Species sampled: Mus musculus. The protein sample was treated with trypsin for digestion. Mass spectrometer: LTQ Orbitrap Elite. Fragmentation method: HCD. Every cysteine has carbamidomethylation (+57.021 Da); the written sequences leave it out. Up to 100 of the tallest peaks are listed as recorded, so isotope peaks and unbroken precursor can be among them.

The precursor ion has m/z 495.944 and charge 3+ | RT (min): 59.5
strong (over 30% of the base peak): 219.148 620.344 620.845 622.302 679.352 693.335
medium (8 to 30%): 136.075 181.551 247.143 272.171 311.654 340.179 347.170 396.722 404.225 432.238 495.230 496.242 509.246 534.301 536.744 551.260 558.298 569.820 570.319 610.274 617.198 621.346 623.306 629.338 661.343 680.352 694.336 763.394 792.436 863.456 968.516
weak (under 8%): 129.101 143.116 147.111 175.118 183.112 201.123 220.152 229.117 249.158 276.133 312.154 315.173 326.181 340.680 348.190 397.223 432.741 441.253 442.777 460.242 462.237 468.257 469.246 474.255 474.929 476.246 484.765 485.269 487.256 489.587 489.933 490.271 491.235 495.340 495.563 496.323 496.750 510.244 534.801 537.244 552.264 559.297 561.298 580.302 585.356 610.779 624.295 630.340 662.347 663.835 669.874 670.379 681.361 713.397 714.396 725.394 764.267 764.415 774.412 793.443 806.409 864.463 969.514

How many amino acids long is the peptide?
Number of residues: 14.

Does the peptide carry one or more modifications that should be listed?
Modifications to report: none.

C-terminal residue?
It is arginine (R).

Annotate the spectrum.
175.118 y1+ +R, 272.171 y2+ +P, 725.394 y7+, 441.253 y8++ +R, 968.516 y9+ +S, 484.765 y9++, 534.301 y10++ +V, 569.820 y11++ +A, 620.344 y12++ +T, 669.874 y13++ +V, 247.143 b2+ +FV, 348.190 b3+ +T, 476.246 y9-NH3++, 561.298 y11-NH3++, 219.148 a2+, 489.933 p-H2O+++, 220.152 a2+ isotope, 485.269 y9++ isotope, 490.271 p-H2O+++ isotope, 534.801 y10++ isotope, 570.319 y11++ isotope, 620.845 y12++ isotope, 621.346 y12++ 2nd isotope, 670.379 y13++ isotope, 969.514 y9+ isotope

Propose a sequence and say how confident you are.
FVTAVSRPGLGEPR
Estimated confidence: very strong

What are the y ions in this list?
y1, y2, y7, y8, y9, y10, y11, y12 and y13.

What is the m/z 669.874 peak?
For m/z 669.874, the assignment is y13++: the last 13 residues (VTAVSRPGLGEPR), charge 2+.